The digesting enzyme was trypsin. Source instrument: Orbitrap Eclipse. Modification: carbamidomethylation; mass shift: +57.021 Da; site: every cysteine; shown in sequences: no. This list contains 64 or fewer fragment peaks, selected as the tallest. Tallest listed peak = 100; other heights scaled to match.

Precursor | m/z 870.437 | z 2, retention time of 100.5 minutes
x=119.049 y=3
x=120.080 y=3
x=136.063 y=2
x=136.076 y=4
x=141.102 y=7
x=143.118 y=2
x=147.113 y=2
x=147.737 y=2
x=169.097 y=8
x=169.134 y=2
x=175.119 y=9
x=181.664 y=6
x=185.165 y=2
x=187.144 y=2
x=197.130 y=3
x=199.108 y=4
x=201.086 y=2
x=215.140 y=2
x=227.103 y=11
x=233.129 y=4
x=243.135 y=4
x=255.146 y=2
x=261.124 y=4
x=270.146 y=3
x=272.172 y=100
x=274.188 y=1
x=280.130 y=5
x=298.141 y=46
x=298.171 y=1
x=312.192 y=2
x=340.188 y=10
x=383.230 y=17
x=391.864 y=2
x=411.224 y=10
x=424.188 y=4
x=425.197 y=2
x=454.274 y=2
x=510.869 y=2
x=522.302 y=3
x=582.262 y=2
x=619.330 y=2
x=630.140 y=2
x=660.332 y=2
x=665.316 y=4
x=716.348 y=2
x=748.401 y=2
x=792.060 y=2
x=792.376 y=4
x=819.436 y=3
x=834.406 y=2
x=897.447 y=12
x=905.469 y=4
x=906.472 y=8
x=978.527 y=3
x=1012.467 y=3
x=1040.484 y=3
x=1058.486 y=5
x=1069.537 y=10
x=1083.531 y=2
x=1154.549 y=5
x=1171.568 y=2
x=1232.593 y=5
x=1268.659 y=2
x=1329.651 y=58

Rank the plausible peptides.
APEIPYYSATLFDPR (confidence 99%)

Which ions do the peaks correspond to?
120.08	F immonium
136.08	Y immonium
141.10	a2
169.10	b2
175.12	y1
187.14	internal TL-CO
197.13	internal TL-H2O
199.11	internal PE-CO
215.14	internal TL
227.10	internal PE
233.13	internal PY-CO
243.14	internal EI
255.15	y2-NH3
261.12	internal PY
270.15	a3
272.17	y2
280.13	b3-H2O
298.14	b3
340.19	internal PEI
383.23	a4
411.22	b4
424.19	internal PYY
748.40	y6
819.44	y7
834.41	b7
906.47	y8
1069.54	y9
1232.59	y10
1329.65	y11

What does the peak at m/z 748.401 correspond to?
The peak at m/z 748.401 is assigned to y6, which represents the last 6 residues (TLFDPR), charge 1+.

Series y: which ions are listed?
y1, y2, y6, y7, y8, y9, y10 and y11.